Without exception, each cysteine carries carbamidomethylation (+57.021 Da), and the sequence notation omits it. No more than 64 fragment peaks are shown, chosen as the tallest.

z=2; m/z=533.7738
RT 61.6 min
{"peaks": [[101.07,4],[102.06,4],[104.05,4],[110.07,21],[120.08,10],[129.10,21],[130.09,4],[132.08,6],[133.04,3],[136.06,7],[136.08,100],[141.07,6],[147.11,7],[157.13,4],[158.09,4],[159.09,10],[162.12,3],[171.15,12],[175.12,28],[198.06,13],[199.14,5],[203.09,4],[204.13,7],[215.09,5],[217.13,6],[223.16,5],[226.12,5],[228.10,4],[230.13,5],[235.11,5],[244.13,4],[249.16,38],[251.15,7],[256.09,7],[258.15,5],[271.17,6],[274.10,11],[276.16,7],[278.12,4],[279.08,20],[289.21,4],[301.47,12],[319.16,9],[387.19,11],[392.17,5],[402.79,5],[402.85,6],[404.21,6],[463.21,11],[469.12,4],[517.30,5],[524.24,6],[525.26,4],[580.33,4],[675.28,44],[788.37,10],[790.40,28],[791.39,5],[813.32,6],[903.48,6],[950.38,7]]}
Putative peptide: YLDSALQEK [0.99]
Modified residues: none; Chemical formula: C47H75N11O17; Calculated mass: 1065.5342 Da; Mass error: -1.1 ppm; Intensity explained: 43%; Bonds covered: 6 of 8; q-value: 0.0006; Observed mass: 1065.533 Da; Residues the ladder does not order: D3-A5
Fragment assignments: 101.07 (imm. Q), 102.06 (imm. E), 129.10 (y1-H2O), 130.09 (y1-NH3), 136.08 (imm. Y), 147.11 (y1), 249.16 (a2), 256.09 (int DSA-H2O), 258.15 (y2-H2O), 274.10 (int DSA), 276.16 (y2), 387.19 (y3-NH3), 404.21 (y3), 517.30 (y4), 525.26 (precursor-NH3(2+)), 790.40 (y7), 791.39 (b7), 903.48 (y8)

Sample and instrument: Sample origin: Sus scrofa domesticus. The protease used was trypsin. For these measurements the instrument was Q Exactive HF and fragmentation was done by HCD.